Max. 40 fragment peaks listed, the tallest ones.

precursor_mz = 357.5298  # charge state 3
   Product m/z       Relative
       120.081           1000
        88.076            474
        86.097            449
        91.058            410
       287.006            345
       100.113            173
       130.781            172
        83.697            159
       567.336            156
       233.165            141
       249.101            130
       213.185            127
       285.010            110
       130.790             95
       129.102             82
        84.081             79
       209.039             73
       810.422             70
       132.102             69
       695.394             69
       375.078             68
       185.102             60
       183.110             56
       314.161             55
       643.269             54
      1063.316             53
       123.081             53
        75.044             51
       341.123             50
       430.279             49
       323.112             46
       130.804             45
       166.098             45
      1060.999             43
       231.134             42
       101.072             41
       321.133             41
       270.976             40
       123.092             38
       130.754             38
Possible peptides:
  FIDQHRAAL (confidence 0.99)
Precursor error: +0.6 ppm | Matched intensity: 38% | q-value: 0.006 | From protein: Apoptosis-associated speck-like protein containing a CARD (PYCARD, Q9ULZ3) | Position in protein: 114-122 | Organism: Homo sapiens | Observed mass: 1069.568 Da | Stretches of unproven order: F1-I2, R6-A8
Peak annotations:
- immonium L/I, 86.097
- immonium Q, 101.072
- immonium F, 120.081
- y_1, 132.102
- a_2, 233.165
- y_4, 430.279
- y_5, 567.336
- y_6, 695.394
- y_7, 810.422

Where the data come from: Sample from Homo sapiens. Recorded for this sample: material: leukemic blasts; clinical group: acute myeloid leukemia; extract: MHC class I peptides. Measurement was carried out with no protease digestion. The mass spectrometer was Q Exactive HF.